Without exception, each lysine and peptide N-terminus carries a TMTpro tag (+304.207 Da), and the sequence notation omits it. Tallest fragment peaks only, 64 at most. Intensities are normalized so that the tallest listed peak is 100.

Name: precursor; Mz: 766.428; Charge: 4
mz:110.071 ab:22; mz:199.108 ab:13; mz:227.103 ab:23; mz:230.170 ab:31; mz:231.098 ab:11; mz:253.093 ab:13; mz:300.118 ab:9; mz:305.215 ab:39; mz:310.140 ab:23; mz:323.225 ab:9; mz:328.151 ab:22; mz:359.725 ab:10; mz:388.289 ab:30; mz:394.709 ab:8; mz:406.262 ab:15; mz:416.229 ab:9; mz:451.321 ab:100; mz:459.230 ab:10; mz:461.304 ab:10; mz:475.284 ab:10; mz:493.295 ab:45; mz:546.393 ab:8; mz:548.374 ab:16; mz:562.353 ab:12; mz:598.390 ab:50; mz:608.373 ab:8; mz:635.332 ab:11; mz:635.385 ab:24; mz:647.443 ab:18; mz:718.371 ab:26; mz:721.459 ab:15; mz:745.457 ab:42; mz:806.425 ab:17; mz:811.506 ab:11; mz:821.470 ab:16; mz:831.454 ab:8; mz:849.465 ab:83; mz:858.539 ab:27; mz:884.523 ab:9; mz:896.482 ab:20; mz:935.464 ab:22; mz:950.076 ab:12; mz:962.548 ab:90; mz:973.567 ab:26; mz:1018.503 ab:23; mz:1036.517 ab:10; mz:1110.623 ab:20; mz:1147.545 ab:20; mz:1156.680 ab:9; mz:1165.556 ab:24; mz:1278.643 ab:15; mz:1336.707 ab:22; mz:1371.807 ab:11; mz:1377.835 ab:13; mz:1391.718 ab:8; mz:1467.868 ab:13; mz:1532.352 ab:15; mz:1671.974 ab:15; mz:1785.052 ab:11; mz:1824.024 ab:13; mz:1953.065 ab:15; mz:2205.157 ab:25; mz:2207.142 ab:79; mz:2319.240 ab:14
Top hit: TSPESETELIKEHDLFFK
P(correct): 99%
Modified residues: only the fixed ones
Formula: C121[13C]21H223N25[15N]6O42
Calculated mass: 3061.6794 Da
From protein: Phospholipid-transporting ATPase IF (Atp11b, Q6DFW5)
Location: 472-489
Observed mass: 3061.683 Da
Annotated peaks:
- 451.321: y1+
- 598.390: y2+
- 493.295: b2+
- 745.457: y3+
- 305.215: tag ion
- 858.539: y4+
- 973.567: y5+
- 2205.157: b14+
- 1165.556: b8+
- 227.103: PE internal
- 1018.503: b7-H2O+
- 935.464: b6+
- 110.071: imm. H
- 1147.545: b8-H2O+
- 1110.623: y6+
- 806.425: b5+
- 1278.643: b9+
- 1953.065: b12+
- 1671.974: y8+
- 406.262: b1+
- 199.108: PE-CO internal
- 1824.024: b11+
- 253.093: HD internal
- 562.353: a3+
- 231.098: ET internal
- 1785.052: y9+
- 475.284: b2-H2O+
- 1036.517: b7+
- 884.523: y9-NH3++
- 1391.718: b10+
- 546.393: IK internal

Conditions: The material is from Mus musculus. Conditions of this sample: strain: C57BL/6J; genotype: wild type; mixed in run: ages 6, 15, 24 and 30 months. Digestion protease: trypsin. Data were collected on Orbitrap Fusion Lumos.